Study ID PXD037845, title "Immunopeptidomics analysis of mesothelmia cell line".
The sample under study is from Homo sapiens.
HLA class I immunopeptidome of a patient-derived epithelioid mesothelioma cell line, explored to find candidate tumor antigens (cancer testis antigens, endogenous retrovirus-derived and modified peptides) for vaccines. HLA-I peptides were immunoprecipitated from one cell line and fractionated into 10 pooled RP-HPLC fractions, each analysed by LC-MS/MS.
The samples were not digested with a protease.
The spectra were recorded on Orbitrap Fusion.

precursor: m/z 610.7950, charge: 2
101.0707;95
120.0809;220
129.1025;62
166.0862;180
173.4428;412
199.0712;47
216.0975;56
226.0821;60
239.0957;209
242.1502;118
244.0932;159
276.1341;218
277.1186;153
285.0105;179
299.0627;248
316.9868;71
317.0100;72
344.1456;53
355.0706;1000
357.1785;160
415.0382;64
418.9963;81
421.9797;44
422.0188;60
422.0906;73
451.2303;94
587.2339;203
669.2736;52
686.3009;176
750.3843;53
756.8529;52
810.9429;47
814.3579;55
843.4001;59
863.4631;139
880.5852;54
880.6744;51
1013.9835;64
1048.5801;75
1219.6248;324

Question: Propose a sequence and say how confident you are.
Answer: NELDDVQLQF (near certain)

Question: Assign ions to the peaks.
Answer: y1 at 166.0862; b2 at 244.0932; b3 at 357.1785; b5 at 587.2339; b6 at 686.3009; b7 at 814.3579; y2-H2O at 276.1341; y2-NH3 at 277.1186; b2-H2O at 226.0821; b6-NH3 at 669.2736; a2 at 216.0975; internal LDD at 344.1456; imm(Q) at 101.0707; imm(F) at 120.0809

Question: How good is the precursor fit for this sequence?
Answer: The calculated value is m/z 610.7933, and the resulting error is +2.8 ppm.

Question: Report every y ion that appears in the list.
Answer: y1.

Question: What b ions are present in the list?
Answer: b2, b3, b5, b6 and b7.

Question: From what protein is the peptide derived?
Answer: Golgin subfamily B member 1 (GOLGB1, Q14789), residues 817 to 826.